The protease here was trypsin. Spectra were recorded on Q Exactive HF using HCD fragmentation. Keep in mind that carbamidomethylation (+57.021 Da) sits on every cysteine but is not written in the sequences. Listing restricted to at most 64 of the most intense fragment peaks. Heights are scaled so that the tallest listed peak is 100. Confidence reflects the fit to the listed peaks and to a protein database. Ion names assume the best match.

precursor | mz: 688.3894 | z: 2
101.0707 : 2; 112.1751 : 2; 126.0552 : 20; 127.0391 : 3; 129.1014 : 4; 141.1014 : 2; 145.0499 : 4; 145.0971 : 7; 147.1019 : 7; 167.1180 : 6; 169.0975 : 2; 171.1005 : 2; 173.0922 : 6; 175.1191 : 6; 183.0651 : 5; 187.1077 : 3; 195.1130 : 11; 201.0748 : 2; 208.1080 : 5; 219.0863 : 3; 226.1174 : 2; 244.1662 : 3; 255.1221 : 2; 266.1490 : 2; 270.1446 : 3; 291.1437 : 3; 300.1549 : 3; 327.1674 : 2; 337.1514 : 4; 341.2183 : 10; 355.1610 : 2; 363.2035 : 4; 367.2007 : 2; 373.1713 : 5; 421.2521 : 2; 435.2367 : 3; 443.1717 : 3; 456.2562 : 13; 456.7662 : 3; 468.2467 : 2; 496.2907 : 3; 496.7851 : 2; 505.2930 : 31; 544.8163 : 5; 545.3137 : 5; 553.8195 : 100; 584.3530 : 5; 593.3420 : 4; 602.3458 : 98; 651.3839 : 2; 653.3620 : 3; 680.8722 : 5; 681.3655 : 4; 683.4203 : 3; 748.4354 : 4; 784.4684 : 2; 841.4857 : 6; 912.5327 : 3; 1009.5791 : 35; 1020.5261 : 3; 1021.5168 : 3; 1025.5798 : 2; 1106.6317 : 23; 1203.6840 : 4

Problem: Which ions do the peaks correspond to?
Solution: 141.10 -> internal-AP-CO | 145.10 -> a2+ | 167.12 -> internal-PP-CO | 169.10 -> internal-AP | 173.09 -> b2+ | 175.12 -> y1+ | 195.11 -> internal-PP | 226.12 -> internal-PAG | 266.15 -> internal-APP | 270.14 -> b3+ | 327.17 -> internal-PAGT | 363.20 -> internal-APPP | 367.20 -> b4+ | 421.25 -> y8++ | 456.26 -> y4+ | 456.77 -> y9++ | 496.29 -> y10-H2O++ | 496.79 -> y10-NH3++ | 505.29 -> y10++ | 544.82 -> y11-H2O++ | 545.31 -> y11-H2O++ iso1 | 553.82 -> y11++ | 584.35 -> y5+ | 593.34 -> y12-H2O++ | 602.35 -> y12++ | 683.42 -> y6+ | 784.47 -> y7+ | 841.49 -> y8+ | 912.53 -> y9+ | 1009.58 -> y10+ | 1106.63 -> y11+ | 1203.68 -> y12+

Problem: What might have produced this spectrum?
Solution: TAPPPAGTVKPPSR 99%